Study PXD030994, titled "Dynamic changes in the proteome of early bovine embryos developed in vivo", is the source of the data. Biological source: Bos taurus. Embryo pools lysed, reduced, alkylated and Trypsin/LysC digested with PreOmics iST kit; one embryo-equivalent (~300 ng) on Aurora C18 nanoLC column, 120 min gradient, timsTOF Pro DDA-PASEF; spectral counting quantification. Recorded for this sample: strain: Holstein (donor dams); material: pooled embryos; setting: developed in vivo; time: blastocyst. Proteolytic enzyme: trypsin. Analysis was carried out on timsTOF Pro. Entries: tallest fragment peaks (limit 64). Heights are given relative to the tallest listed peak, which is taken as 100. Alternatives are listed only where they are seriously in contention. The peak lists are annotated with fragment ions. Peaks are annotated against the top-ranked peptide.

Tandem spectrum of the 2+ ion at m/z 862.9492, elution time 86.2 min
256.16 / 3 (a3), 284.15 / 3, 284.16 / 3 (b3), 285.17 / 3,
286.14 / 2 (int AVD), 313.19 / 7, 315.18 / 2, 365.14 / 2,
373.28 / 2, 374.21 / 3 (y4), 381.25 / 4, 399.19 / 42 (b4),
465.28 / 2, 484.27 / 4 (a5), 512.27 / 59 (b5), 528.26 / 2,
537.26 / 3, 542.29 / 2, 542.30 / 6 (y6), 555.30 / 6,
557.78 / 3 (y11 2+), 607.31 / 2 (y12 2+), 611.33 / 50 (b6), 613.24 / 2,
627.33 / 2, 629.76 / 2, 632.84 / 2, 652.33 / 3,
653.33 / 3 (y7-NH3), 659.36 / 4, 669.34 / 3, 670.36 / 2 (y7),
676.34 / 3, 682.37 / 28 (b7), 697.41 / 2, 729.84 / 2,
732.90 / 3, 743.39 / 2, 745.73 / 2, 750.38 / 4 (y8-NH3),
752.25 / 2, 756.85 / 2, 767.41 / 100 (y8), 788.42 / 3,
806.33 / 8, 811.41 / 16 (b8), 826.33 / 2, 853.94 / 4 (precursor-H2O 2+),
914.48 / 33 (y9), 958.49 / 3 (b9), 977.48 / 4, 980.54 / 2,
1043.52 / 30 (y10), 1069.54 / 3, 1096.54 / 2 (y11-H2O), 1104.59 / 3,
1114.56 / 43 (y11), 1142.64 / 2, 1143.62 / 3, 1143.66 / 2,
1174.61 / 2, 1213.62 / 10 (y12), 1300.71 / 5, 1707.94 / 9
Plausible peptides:
- [+42.0106]-AAVDLVAEFPQPAGAAR	99%
Chemical formula: C77H121N21O24
Precursor error: -3.2 ppm
Intensity explained: 79%
Bond coverage: 10 of 16
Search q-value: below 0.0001
Protein: Phosphopantothenate--cysteine ligase (PPCS, A0A3S5ZP75)
Residues: 2-18
Precursor neutral mass: 1723.884 Da
Residues whose order the peaks leave open: A1-V3, P12-A13, G14-R17